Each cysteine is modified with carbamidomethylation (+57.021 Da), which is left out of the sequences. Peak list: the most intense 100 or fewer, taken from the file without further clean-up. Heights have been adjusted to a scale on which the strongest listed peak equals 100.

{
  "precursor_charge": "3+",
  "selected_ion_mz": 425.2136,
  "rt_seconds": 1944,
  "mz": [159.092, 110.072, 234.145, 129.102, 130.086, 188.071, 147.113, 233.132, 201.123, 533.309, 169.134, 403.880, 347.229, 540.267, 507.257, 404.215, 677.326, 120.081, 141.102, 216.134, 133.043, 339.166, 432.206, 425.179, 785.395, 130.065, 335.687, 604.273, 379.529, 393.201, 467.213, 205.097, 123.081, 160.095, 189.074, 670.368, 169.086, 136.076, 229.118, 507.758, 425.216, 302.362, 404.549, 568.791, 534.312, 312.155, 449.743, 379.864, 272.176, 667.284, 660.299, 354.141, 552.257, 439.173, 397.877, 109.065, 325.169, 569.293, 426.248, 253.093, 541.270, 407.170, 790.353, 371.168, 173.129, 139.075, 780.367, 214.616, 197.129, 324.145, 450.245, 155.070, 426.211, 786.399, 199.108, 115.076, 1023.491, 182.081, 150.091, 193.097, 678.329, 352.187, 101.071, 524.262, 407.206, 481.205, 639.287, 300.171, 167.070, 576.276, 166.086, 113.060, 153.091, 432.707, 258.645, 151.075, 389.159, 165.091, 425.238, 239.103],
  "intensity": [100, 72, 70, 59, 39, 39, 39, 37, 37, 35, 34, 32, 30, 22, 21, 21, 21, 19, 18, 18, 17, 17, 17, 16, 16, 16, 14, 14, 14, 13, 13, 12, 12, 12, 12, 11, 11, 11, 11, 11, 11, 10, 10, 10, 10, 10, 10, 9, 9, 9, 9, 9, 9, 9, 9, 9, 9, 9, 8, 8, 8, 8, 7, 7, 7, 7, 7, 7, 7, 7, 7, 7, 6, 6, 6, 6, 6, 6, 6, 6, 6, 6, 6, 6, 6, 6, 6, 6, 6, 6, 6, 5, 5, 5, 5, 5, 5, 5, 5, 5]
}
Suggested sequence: M[Oxidation]LDIDHWISK 0.99
Chemical formula: C57H88N14O17S
Calculated monoisotopic mass: 1272.6173 Da
Precursor error: +1.3 ppm
Backbone bonds with an ion: 8 of 9
Taxon: Legionella pneumophila
Order not shown by the fragments: M1-L2
Matched peaks: 110.072 (imm(H)), 129.102 (y1-H2O), 130.086 (y1-NH3), 147.113 (y1), 159.092 (imm(W)), 160.095 (imm(W) M+1), 173.129 (internal IS-CO), 197.129 (b2-CH4SO), 201.123 (internal IS), 216.134 (y2-H2O), 229.118 (internal LD), 233.132 (a2), 234.145 (y2), 253.093 (internal DH), 258.645 (y4-NH3 2+), 272.176 (internal WI-CO), 300.171 (internal WI), 312.155 (b3-CH4SO), 324.145 (internal HW), 335.687 (y5 2+), 347.229 (y3), 371.168 (b6 2+), 393.201 (y6 2+), 403.880 (precursor-CH4SO 3+), 404.215 (precursor-CH4SO 3+ M+1), 404.549 (precursor-CH4SO 3+ M+2), 425.216 (precursor 3+), 425.238 (b4-CH4SO), 439.173 (internal DHW), 449.743 (y7 2+), 450.245 (y7 2+ M+1), 481.205 (internal DIDH), 507.257 (y8 2+), 507.758 (y8 2+ M+1), 524.262 (internal HWIS), 533.309 (y4), 534.312 (y4 M+1), 540.267 (b5-CH4SO), 541.270 (b5-CH4SO M+1), 552.257 (internal IDHW), 670.368 (y5), 677.326 (b6-CH4SO), 678.329 (b6-CH4SO M+1), 785.395 (y6), 786.399 (y6 M+1)

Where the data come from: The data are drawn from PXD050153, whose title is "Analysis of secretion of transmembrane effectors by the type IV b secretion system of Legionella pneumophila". The origin of the sample is Legionella pneumophila. The peptides come from proteins digested with trypsin. MS instrument: Q Exactive | fragmentation: HCD.